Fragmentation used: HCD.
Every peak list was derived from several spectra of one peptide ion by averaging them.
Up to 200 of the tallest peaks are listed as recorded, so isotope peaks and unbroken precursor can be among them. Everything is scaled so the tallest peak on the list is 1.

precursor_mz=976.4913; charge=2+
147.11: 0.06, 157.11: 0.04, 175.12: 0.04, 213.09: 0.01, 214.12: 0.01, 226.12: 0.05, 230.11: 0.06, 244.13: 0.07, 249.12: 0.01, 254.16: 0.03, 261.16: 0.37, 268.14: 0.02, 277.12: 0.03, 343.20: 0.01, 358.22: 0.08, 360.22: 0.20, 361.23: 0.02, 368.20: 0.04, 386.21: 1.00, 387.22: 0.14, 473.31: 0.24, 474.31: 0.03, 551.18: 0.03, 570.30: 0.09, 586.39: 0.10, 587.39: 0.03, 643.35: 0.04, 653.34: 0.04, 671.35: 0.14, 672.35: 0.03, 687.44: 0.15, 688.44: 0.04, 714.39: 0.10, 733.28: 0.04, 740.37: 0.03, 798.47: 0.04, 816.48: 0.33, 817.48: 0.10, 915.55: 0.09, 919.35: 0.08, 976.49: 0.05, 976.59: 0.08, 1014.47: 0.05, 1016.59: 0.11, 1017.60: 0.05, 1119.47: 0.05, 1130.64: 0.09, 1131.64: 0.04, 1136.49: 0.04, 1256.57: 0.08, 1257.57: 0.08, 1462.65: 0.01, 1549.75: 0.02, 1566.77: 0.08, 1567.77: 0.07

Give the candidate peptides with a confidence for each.
TQRPSTC(+47.98)NTVETLLVNK
Probability: 99%

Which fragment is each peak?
{"147.11": "y1", "261.16": "y2", "360.22": "y3", "473.31": "y4", "586.39": "y5", "687.44": "y6", "816.48": "y7", "915.55": "y8", "1016.59": "y9", "1130.64": "y10", "1566.77": "y14", "230.11": "b2", "386.21": "b3", "570.30": "b5", "671.35": "b6", "1136.49": "b10", "244.13": "y2-NH3", "343.20": "y3-NH3", "798.47": "y7-H2O", "1549.75": "y14-NH3", "213.09": "b2-NH3", "368.20": "b3-H2O", "653.34": "b6-H2O", "919.35": "b8-NH3", "1119.47": "b10-NH3", "1462.65": "b13-NH3", "358.22": "a3", "643.35": "a6", "976.49": "precursor 2+", "214.12": "VN internal", "254.16": "RP internal", "551.18": "PSTC(+47.98)N internal", "361.23": "y3 13C", "387.22": "b3 13C", "474.31": "y4 13C", "587.39": "y5 13C", "672.35": "b6 13C", "688.44": "y6 13C", "817.48": "y7 13C", "1017.60": "y9 13C", "1131.64": "y10 13C", "1567.77": "y14 13C"}

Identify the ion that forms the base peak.
The annotation at m/z 386.21 is b3, which stands for the first 3 residues (TQR), charge 1+.

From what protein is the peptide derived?
Gamma-glutamyl phosphate reductase (proA, P07004), residues 247 to 263.

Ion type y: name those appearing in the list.
y1, y2, y3, y4, y5, y6, y7, y8, y9, y10 and y14.

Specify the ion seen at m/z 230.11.
The ion b2 gives the peak at m/z 230.11; it corresponds to the first 2 residues (TQ), charge 1+.